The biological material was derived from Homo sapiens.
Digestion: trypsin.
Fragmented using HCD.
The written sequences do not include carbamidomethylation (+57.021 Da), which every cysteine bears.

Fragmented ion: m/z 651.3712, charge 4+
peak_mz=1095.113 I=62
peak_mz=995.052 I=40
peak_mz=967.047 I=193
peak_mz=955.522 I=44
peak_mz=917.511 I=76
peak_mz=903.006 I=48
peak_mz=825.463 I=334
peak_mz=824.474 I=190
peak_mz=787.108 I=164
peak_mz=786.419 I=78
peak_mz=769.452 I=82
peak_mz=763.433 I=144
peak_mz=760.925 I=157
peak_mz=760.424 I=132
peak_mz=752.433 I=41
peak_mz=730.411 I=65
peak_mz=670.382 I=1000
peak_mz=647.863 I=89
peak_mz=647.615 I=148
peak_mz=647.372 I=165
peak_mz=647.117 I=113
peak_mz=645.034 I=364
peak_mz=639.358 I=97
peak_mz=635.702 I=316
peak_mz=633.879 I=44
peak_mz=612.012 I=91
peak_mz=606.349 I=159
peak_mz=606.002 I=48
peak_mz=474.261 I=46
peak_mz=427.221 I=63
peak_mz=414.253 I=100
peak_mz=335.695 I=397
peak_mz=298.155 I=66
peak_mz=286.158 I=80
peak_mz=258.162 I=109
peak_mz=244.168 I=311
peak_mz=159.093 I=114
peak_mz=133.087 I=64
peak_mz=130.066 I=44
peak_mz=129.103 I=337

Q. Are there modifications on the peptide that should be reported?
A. No, none to report.

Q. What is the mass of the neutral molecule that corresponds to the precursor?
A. The neutral mass is 2601.456 Da, from (m/z − 1.00728) × 4.

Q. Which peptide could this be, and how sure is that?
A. KWVTVGDTSLRIYKWVPVTEPK
How sure: 99%

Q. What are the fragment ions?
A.
244.17 y2
474.26 y4
670.38 y6
335.70 y6 2+
769.45 y7
606.35 y15 3+
995.05 y17 2+
1095.11 y19 2+
730.41 y19 3+
763.43 y20 3+
825.46 y21 3+
414.25 b3
786.42 b7
760.42 b13 2+
824.47 b14 2+
917.51 b15 2+
612.01 b15 3+
967.05 b16 2+
645.03 b16 3+
787.11 b20 3+
129.10 y1-H2O
752.43 y7-NH3
298.16 b2-NH3
647.12 parent-NH3 4+
258.16 int WV-CO
286.16 int WV
427.22 int PVTE
159.09 imm W
647.37 parent-NH3 4+ isotope
760.93 b13 2+ isotope